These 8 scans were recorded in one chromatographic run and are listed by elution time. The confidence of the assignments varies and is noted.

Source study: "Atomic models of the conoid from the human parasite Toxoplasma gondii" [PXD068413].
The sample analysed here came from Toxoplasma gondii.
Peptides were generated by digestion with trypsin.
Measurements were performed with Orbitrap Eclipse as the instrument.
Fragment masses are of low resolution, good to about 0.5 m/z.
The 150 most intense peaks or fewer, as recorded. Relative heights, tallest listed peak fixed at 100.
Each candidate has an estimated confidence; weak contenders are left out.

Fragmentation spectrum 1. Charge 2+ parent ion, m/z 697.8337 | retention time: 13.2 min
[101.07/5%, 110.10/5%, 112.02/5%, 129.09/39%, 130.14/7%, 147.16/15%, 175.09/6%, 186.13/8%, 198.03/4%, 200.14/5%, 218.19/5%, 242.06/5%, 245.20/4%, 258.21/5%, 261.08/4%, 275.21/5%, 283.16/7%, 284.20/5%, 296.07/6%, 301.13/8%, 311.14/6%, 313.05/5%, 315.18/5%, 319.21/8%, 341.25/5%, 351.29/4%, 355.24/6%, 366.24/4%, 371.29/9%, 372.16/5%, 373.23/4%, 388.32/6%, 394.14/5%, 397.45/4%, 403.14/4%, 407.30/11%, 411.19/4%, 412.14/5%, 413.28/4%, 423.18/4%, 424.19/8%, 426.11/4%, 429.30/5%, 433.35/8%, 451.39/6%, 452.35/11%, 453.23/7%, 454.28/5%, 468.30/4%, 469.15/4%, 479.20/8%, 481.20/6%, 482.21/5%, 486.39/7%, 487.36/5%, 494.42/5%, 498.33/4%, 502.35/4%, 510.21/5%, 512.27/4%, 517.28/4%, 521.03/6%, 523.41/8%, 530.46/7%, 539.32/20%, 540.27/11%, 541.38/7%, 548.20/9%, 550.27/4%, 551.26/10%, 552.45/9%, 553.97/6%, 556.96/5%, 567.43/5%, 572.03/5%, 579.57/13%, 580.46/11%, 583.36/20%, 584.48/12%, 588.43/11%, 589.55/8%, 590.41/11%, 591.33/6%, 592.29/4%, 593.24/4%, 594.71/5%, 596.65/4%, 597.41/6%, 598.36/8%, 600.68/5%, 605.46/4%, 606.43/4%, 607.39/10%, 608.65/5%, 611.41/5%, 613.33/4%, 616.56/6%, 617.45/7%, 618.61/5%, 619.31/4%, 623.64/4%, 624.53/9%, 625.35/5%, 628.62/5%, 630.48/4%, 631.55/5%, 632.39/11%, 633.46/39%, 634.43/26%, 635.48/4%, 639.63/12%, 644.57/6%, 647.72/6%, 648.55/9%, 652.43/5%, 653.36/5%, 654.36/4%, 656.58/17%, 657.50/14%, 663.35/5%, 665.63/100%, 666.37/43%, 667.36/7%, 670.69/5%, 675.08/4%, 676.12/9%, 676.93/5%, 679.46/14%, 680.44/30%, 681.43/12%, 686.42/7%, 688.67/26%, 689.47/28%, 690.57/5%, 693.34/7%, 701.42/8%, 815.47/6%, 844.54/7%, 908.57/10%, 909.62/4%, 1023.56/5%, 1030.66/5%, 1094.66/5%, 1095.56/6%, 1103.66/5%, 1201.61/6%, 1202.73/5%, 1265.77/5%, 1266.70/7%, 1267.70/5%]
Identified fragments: [(147.16, "y1"), (218.19, "y2"), (319.21, "y3"), (433.35, "y4"), (693.34, "y6"), (908.57, "y8"), (1023.56, "y9"), (633.46, "y12^2"), (186.13, "b2"), (301.13, "b3"), (815.47, "b8"), (129.09, "y1-H2O"), (283.16, "b3-H2O"), (355.24, "b4-NH3"), (101.07, "a1"), (688.67, "precursor-H2O^2"), (909.62, "y8 iso1")]
Leading candidate: KGN[Deamidated]ADSQLM[Oxidation]NTAK [95%]
Modified residues: deamidation on N3 and oxidation on M9
Protein: ADP/ATP translocase (TGME49_249900, A0A125YLS6)

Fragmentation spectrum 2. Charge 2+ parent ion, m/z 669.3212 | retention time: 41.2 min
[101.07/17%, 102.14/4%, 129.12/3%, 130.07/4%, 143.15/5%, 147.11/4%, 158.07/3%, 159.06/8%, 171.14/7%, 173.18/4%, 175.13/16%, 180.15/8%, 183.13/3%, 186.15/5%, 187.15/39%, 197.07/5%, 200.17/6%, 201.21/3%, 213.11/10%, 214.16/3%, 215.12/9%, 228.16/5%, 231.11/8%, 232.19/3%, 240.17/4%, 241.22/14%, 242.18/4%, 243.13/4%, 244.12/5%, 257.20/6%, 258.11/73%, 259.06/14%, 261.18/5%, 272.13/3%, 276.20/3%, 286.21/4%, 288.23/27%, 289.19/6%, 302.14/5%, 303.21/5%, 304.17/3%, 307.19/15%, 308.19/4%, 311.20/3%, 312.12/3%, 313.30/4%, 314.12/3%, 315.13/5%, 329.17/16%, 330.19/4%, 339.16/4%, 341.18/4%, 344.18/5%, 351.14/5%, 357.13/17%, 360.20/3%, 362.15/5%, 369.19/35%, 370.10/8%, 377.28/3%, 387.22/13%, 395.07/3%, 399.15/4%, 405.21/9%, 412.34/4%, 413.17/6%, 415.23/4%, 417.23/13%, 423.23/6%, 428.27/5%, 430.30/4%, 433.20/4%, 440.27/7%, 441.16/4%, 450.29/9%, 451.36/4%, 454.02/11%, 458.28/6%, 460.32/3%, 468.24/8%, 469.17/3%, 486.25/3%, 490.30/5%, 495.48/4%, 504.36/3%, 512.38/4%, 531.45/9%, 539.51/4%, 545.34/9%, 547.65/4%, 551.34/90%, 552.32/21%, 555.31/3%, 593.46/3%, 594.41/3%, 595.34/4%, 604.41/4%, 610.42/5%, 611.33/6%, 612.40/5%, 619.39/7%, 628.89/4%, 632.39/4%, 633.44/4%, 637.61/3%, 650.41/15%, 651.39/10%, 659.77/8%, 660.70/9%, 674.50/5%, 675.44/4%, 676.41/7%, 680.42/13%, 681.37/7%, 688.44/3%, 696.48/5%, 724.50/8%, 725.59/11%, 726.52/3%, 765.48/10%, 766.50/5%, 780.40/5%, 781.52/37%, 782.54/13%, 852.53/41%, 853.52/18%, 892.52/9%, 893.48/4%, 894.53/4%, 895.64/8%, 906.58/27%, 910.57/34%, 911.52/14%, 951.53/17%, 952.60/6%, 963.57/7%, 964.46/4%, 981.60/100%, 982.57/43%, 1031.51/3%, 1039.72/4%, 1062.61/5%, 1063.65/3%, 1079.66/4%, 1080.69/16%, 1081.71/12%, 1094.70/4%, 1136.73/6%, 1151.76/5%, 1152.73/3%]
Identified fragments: [(175.13, "y1"), (303.21, "y3"), (450.29, "y4"), (551.34, "y5"), (680.42, "y6"), (781.52, "y7"), (910.57, "y8"), (981.60, "y9"), (1080.69, "y10"), (187.15, "b2"), (258.11, "b3"), (357.13, "b4"), (428.27, "b5"), (215.12, "y2-NH3"), (892.52, "y8-H2O"), (963.57, "y9-H2O"), (1062.61, "y10-H2O"), (240.17, "b3-H2O"), (241.22, "b3-NH3"), (339.16, "b4-H2O"), (159.06, "a2"), (329.17, "a4"), (660.70, "precursor-H2O^2"), (451.36, "y4 iso1"), (552.32, "y5 iso1"), (681.37, "y6 iso1"), (782.54, "y7 iso1"), (911.52, "y8 iso1"), (982.57, "y9 iso1"), (1081.71, "y10 iso1")]
Leading candidate: N[Deamidated]AAVAETETFAGR [95%]
Modified residues: deamidation on N1
Protein: Transmembrane protein (TGME49_207170, A0A125YZP0)

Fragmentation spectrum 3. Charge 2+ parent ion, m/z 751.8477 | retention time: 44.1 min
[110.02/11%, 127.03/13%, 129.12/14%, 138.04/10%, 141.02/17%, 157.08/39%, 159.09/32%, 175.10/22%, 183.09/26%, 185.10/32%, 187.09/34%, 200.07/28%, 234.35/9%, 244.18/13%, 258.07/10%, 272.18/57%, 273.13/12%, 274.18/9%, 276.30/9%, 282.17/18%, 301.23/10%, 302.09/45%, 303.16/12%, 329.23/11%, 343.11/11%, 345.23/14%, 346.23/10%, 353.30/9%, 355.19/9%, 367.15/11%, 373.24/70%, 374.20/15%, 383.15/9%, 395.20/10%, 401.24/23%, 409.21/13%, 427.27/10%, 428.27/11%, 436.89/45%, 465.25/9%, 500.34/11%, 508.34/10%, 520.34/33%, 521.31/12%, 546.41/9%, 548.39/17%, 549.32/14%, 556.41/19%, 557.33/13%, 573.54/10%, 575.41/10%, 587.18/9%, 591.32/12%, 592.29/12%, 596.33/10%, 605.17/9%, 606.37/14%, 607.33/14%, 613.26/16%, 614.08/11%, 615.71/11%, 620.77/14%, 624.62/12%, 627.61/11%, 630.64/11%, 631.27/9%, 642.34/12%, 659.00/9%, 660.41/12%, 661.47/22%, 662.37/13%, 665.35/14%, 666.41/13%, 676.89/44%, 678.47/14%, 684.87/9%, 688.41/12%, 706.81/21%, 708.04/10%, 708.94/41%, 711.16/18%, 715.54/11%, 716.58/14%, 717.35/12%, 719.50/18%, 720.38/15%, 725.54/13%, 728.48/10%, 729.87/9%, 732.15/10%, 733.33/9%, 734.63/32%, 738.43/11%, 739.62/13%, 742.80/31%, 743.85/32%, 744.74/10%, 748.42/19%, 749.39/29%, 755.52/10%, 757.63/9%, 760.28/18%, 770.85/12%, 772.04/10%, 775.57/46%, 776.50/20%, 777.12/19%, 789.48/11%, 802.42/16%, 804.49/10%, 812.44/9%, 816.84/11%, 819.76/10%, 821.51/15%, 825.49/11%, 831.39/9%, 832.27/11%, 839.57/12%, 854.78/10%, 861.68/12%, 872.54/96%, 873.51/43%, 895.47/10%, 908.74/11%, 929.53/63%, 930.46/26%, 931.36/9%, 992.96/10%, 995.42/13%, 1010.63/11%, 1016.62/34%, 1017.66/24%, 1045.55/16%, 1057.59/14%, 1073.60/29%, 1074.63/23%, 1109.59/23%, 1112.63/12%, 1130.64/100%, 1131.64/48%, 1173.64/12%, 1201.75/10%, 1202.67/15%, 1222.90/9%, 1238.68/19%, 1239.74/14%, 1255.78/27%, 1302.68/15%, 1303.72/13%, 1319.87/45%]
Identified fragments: [(175.10, "y1"), (276.30, "y2"), (520.34, "y4"), (591.32, "y5"), (678.47, "y6"), (775.57, "y7"), (872.54, "y8"), (436.89, "y8^2"), (929.53, "y9"), (1016.62, "y10"), (1073.60, "y11"), (1130.64, "y12"), (1201.75, "y13"), (187.09, "b2"), (302.09, "b3"), (631.27, "b8"), (825.49, "b10"), (157.08, "y1-H2O"), (660.41, "y6-H2O"), (355.19, "b4-H2O"), (613.26, "b8-H2O"), (159.09, "a2"), (345.23, "a4"), (373.24, "y3 or b4"), (742.80, "precursor-H2O^2"), (521.31, "y4 iso1"), (776.50, "y7 iso1"), (873.51, "y8 iso1"), (930.46, "y9 iso1"), (1017.66, "y10 iso1"), (1074.63, "y11 iso1"), (1131.64, "y12 iso1")]
Leading candidate: N[Deamidated]ADAGGSGPPSAFPTR [98%]
Modified residues: deamidation on N1
Protein: Uncharacterized protein (TGME49_320030, A0A125YRH1)

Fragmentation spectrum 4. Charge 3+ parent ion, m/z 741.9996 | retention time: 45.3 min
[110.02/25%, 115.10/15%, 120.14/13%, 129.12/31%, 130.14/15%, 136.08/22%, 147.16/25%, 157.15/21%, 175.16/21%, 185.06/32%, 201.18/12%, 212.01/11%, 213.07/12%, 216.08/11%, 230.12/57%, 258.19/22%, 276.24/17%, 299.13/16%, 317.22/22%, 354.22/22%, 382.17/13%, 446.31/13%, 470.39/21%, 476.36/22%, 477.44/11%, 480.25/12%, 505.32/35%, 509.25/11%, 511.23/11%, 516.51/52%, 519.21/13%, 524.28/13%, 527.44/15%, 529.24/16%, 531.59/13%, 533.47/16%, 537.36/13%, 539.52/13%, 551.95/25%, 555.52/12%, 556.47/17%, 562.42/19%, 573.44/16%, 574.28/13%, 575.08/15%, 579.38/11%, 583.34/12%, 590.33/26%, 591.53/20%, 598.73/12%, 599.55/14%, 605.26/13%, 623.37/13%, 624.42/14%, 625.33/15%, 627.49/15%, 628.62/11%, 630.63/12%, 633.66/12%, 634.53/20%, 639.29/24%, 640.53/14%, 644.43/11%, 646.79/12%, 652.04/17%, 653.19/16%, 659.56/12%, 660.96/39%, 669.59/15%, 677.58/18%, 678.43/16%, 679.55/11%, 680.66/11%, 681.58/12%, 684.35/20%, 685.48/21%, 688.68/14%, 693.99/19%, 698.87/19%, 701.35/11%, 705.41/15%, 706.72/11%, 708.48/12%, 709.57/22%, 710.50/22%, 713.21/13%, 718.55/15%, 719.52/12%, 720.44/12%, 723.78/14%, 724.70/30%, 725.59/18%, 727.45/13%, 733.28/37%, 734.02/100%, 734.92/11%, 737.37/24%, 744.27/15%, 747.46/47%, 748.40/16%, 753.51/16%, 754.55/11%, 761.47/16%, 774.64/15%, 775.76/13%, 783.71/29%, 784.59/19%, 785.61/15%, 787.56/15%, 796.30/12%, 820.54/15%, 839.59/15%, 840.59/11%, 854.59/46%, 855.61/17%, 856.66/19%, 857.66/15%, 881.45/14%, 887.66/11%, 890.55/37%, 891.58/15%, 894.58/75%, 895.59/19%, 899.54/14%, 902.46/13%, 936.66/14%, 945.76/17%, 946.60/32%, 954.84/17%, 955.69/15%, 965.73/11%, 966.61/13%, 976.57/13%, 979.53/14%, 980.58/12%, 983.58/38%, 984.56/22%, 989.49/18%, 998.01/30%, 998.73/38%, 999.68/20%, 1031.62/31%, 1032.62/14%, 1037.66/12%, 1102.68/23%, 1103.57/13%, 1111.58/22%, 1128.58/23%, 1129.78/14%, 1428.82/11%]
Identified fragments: [(147.16, "y1"), (276.24, "y2"), (476.36, "y4"), (639.29, "y5"), (753.51, "y6"), (854.59, "y7"), (983.58, "y8"), (1428.82, "y12"), (890.55, "y15^2"), (998.01, "y17^2"), (230.12, "b2"), (317.22, "b3"), (796.30, "b7"), (1128.58, "b10"), (129.12, "y1-H2O"), (299.13, "b3-H2O"), (110.02, "imm. H"), (136.08, "imm. Y"), (855.61, "y7 iso1"), (984.56, "y8 iso1"), (1129.78, "b10 iso1")]
Leading candidate: NN[Deamidated]SQTIHC[Carbamidomethyl]GDIETNYTVEK [55%]; alternatively N[Deamidated]NSQTIHC[Carbamidomethyl]GDIETNYTVEK [40%]
Positional isomers that this scan does not fully resolve.
Protein: FAD Malate-dehydrogenase (MDH-FAD) (TGME49_288500, S8GHC9)

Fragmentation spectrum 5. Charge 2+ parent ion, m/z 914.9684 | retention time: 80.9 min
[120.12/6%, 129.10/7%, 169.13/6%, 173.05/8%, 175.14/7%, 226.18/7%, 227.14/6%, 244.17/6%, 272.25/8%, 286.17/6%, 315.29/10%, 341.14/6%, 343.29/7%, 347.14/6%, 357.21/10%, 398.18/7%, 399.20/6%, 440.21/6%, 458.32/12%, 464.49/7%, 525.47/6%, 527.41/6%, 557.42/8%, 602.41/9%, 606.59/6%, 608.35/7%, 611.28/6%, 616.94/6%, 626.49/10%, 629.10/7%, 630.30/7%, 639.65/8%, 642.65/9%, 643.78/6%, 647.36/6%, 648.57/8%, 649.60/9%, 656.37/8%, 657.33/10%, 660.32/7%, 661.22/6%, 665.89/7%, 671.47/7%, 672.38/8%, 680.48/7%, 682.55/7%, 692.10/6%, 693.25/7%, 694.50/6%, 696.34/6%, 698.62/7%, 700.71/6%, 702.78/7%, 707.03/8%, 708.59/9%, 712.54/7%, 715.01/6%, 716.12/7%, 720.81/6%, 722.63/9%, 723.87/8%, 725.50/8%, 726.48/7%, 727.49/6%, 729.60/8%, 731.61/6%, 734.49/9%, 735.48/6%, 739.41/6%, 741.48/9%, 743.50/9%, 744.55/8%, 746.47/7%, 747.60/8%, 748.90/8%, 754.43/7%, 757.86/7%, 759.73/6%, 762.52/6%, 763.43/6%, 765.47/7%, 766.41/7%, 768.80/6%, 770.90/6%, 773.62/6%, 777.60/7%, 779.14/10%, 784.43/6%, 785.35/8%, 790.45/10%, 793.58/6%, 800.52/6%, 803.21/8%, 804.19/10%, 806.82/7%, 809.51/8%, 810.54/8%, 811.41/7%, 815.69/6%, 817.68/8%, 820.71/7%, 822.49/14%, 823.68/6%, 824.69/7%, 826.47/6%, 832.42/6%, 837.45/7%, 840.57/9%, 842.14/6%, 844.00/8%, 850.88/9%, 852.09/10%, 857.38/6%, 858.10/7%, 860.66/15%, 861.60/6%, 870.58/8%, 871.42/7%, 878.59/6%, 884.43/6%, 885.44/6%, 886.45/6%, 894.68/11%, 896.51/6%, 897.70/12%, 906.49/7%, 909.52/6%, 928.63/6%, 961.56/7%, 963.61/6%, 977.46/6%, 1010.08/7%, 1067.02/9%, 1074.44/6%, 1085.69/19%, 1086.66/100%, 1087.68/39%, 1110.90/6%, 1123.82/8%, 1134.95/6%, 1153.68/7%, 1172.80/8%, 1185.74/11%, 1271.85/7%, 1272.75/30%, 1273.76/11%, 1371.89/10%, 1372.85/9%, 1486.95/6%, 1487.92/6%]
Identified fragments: [(175.14, "y1"), (648.57, "y6"), (747.60, "y7"), (860.66, "y8"), (1086.66, "y10"), (1185.74, "y11"), (1272.75, "y12"), (1371.89, "y13"), (343.29, "b4"), (458.32, "b5"), (557.42, "b6"), (743.50, "b8"), (840.57, "b9"), (626.49, "b7-H2O"), (725.50, "b8-H2O"), (822.49, "b9-H2O"), (315.29, "a4"), (823.68, "b9-H2O iso1"), (861.60, "y8 iso1"), (1087.68, "y10 iso1"), (1273.76, "y12 iso1"), (1372.85, "y13 iso1")]
Leading candidate: TAGLDVSVPELVAN[Deamidated]DTAR [40%]; alternatively another sequence or form [60%]

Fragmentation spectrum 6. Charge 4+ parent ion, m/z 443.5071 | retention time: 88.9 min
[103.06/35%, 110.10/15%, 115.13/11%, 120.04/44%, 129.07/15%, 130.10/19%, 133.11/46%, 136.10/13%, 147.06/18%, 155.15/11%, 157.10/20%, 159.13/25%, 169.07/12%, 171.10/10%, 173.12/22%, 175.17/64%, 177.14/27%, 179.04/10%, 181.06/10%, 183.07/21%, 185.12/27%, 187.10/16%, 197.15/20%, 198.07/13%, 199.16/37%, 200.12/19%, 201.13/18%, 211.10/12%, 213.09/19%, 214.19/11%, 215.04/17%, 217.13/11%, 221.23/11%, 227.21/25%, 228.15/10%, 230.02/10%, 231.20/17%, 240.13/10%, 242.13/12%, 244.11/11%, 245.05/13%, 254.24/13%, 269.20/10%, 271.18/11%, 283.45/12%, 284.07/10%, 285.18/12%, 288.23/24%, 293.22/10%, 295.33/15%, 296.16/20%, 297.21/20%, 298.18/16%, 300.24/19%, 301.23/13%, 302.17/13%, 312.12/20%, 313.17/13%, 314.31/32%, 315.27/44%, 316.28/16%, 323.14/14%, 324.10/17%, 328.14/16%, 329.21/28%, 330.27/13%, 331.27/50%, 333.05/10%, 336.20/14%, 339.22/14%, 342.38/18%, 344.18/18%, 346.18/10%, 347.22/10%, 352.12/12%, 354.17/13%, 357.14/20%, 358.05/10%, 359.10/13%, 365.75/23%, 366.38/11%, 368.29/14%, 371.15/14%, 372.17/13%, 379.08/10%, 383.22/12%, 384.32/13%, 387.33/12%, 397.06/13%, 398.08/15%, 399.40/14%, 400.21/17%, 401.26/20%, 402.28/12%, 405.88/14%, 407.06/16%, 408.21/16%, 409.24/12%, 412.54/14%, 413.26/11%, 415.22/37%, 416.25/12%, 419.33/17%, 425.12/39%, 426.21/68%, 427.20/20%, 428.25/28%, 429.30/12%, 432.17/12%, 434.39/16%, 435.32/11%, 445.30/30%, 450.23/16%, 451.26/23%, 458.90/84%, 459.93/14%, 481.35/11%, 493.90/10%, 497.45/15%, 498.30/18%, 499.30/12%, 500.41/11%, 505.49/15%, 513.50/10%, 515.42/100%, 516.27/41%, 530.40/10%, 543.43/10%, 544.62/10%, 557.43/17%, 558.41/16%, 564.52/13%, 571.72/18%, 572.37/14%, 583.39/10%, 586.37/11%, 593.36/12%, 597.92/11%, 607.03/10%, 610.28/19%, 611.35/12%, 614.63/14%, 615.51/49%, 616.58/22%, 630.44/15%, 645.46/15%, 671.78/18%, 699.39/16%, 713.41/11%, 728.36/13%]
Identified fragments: [(175.17, "y1"), (331.27, "y2"), (583.39, "y4"), (415.22, "y6^2"), (458.90, "y7^2"), (515.42, "y8^2"), (615.51, "y10^2"), (315.27, "b3"), (110.10, "imm. H"), (120.04, "imm. F")]
Leading candidate: LSNLLSILSVFHDRR selected as M+1 [99%]
Modified residues: none
Protein: Kinesin motor domain-containing protein (TGME49_267370, S8EYX5)

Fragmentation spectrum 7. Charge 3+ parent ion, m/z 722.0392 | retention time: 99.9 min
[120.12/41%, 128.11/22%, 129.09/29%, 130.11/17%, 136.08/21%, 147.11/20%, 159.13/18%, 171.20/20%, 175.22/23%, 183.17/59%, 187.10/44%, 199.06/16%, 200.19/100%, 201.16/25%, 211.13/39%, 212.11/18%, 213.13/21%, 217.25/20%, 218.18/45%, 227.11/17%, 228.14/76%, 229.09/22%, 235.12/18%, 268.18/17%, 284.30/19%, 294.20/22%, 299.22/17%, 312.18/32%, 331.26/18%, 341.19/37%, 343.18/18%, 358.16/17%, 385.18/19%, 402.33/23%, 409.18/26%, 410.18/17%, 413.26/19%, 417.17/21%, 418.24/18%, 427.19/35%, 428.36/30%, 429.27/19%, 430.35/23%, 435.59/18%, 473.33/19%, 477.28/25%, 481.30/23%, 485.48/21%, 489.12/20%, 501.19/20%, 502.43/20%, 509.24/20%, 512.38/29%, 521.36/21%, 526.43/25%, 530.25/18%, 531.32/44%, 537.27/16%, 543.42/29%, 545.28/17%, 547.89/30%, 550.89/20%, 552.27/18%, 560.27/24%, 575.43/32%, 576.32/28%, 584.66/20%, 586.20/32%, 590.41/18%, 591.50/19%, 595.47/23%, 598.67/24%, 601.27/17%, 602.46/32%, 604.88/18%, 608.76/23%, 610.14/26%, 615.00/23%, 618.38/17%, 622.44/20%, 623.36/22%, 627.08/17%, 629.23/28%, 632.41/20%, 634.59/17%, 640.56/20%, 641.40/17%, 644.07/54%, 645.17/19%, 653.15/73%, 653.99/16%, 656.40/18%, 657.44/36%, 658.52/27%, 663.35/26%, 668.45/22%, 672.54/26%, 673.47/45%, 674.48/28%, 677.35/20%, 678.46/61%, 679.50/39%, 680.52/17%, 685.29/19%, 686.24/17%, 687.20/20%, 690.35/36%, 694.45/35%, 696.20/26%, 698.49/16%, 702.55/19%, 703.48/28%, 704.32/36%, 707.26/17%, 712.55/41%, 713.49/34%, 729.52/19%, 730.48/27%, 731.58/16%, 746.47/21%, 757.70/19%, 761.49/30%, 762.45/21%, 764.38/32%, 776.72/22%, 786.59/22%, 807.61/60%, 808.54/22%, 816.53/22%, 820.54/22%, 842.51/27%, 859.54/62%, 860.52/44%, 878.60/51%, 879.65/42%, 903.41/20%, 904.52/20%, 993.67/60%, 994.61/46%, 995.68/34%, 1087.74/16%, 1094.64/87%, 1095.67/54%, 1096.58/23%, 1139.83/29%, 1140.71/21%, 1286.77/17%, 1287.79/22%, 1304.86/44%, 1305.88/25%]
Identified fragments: [(147.11, "y1"), (218.18, "y2"), (331.26, "y3"), (402.33, "y4"), (531.32, "y5"), (678.46, "y6"), (807.61, "y7"), (878.60, "y8"), (993.67, "y9"), (1094.64, "y10"), (547.89, "y10^2"), (1304.86, "y12"), (653.15, "y12^2"), (228.14, "b2"), (341.19, "b3"), (526.43, "b5"), (673.47, "b6"), (730.48, "b7"), (859.54, "b8"), (586.20, "b11^2"), (200.19, "a2 or y2-H2O"), (120.12, "imm. F"), (731.58, "b7 iso1"), (808.54, "y7 iso1"), (860.52, "b8 iso1"), (994.61, "y9 iso1"), (1095.67, "y10 iso1"), (1305.88, "y12 iso1")]
Leading candidate: NILQGFGEPLTDAEFEAIAK selected as M+1 [99%]
Modified residues: none
Protein: Calmodulin (TGME49_311260, A0A125YRC5)

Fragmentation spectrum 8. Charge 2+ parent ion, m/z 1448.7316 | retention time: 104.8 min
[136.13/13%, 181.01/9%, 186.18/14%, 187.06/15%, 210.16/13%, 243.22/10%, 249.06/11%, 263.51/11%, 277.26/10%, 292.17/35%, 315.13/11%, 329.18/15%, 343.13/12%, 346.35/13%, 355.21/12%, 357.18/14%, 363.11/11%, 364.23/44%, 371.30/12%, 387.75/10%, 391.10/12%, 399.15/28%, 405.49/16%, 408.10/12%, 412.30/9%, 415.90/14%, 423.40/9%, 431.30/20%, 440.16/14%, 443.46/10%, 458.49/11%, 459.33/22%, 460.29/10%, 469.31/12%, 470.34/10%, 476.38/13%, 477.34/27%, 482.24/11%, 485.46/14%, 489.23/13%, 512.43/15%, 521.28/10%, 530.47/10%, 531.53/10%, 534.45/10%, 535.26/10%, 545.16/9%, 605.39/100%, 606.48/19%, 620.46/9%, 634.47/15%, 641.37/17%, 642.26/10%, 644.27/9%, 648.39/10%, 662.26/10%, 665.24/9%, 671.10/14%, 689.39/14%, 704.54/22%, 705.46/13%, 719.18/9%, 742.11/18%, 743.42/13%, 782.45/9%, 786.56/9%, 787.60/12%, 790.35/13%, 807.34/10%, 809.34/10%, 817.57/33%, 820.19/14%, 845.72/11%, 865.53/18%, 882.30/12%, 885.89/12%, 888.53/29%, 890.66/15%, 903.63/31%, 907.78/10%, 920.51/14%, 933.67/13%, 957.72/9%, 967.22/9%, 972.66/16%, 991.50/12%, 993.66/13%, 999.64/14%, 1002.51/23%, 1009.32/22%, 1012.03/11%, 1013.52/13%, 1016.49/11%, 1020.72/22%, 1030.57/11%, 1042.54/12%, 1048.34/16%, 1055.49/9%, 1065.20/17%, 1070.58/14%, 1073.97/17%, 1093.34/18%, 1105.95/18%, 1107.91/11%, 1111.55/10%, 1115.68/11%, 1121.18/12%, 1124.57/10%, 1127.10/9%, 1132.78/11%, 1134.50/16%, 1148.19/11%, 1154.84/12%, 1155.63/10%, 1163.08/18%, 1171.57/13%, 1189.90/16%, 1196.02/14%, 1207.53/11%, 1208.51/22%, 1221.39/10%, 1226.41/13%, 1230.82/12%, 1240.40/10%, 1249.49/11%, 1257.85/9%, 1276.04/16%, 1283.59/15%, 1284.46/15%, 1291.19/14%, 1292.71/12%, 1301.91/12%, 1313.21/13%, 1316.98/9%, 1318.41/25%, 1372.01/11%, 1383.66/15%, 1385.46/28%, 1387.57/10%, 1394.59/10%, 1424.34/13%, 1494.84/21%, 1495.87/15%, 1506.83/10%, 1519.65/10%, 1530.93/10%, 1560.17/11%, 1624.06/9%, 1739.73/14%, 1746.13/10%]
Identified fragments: [(364.23, "y3"), (477.34, "y4"), (704.54, "y7"), (817.57, "y8"), (888.53, "y9"), (1115.68, "y11"), (1230.82, "y12"), (1494.84, "y14"), (277.26, "b2"), (476.38, "b4"), (186.18, "y2-H2O"), (743.42, "b7-H2O"), (1070.58, "b10-H2O"), (459.33, "b4-NH3 or y4-H2O"), (605.39, "y6 or b5"), (136.13, "imm. Y"), (705.46, "y7 iso1"), (1495.87, "y14 iso1")]
Leading candidate: LYQAEGVPTEALEYTDNLALVGALC[Carbamidomethyl]GK selected as M+1 [90%]
Modified residues: carbamidomethylation on C25
Protein: Myosin-B/C (O00936)